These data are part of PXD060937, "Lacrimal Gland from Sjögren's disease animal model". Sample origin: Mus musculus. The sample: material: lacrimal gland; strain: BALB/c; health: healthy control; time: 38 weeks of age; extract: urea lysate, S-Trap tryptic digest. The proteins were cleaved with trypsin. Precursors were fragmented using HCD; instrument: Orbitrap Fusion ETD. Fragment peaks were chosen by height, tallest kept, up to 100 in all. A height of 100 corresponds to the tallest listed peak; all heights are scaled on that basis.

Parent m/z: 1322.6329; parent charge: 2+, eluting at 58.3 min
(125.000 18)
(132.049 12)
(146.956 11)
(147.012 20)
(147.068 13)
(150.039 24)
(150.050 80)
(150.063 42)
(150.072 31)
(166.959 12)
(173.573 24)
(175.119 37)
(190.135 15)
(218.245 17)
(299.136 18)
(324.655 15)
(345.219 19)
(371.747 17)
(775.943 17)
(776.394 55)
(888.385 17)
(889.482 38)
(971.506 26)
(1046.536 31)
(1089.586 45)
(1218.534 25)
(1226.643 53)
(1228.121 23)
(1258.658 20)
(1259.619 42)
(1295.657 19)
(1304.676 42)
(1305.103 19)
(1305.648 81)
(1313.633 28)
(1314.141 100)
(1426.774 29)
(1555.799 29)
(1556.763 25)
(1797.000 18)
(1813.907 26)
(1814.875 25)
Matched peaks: 175.119 y1 +R, 345.219 y3 +AV, 776.394 y7, 889.482 y8 +I, 1089.586 y10 +SI, 1226.643 y11 +H, 1426.774 y13 +SL, 1555.799 y14 +E, 1813.907 y16 +EE, 971.506 y17++ +K, 1218.534 b11, 299.136 b3-H2O, 1313.633 precursor-H2O++, 1314.141 precursor-NH3++
ID: STQAAEDKEEESLHSIISNTEAVR (confidence 90%)
Mods: none
Chemical formula: C108H178N32O45
Theoretical neutral mass: 2643.2624 Da
Error: -4.2 ppm
Share of listed intensity explained: 42%
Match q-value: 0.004
Protein match: Heat shock protein 75 kDa, mitochondrial (Trap1, Q9CQN1)
Location: 61-84
Taxon: Mus musculus
Precursor neutral mass: 2643.251 Da
Peptide ends: one end was not made by the enzyme